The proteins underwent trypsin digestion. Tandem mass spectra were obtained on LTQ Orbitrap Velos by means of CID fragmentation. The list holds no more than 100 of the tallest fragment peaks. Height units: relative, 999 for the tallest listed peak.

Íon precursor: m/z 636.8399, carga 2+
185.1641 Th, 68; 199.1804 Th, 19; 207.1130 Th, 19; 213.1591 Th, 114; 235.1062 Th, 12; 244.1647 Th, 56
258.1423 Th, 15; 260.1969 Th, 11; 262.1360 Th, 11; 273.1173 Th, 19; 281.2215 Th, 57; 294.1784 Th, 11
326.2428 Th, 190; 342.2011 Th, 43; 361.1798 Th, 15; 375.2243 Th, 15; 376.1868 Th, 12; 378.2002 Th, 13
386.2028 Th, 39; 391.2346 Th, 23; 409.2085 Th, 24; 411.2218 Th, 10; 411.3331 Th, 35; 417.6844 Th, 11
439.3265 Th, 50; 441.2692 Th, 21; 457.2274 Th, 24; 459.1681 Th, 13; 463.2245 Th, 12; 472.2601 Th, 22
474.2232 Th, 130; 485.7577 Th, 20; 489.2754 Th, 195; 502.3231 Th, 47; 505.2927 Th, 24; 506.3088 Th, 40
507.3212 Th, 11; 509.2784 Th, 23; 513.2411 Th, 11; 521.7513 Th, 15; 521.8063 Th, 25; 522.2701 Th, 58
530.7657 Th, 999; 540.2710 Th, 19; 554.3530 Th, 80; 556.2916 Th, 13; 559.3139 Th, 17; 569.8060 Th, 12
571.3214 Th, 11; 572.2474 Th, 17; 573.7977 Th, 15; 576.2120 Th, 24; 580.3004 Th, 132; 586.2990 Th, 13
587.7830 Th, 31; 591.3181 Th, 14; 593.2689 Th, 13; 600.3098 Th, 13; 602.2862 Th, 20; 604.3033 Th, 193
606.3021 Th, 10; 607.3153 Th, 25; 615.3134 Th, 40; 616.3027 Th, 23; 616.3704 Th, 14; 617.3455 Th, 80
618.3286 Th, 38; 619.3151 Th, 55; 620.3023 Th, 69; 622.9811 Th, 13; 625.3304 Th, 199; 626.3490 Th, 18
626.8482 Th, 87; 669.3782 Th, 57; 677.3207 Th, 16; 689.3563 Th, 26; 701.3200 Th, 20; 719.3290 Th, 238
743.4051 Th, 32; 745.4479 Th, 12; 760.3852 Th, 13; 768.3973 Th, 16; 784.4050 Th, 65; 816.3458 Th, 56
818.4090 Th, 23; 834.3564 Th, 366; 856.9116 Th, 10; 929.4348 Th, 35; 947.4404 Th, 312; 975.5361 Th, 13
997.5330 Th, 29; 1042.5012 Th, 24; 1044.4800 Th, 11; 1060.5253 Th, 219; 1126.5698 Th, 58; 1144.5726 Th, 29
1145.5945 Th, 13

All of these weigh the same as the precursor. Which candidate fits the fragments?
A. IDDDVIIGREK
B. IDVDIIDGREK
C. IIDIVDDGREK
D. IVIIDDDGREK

Choice D, IVIIDDDGREK.

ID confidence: 99%
Identified fragments: 489.2754 y4, 604.3033 y5, 719.3290 y6, 834.3564 y7, 417.6844 y7 2+, 947.4404 y8, 474.2232 y8 2+, 1060.5253 y9, 530.7657 y9 2+, 580.3004 y10 2+, 213.1591 b2, 326.2428 b3, 439.3265 b4, 554.3530 b5, 669.3782 b6, 784.4050 b7, 997.5330 b9, 1126.5698 b10, 258.1423 y2-H2O, 701.3200 y6-H2O, 816.3458 y7-H2O, 929.4348 y8-H2O, 185.1641 a2, 411.3331 a4, 342.2011 int(IID), 441.2692 int(VIID), 457.2274 int(IIDD), 459.1681 int(IDDD)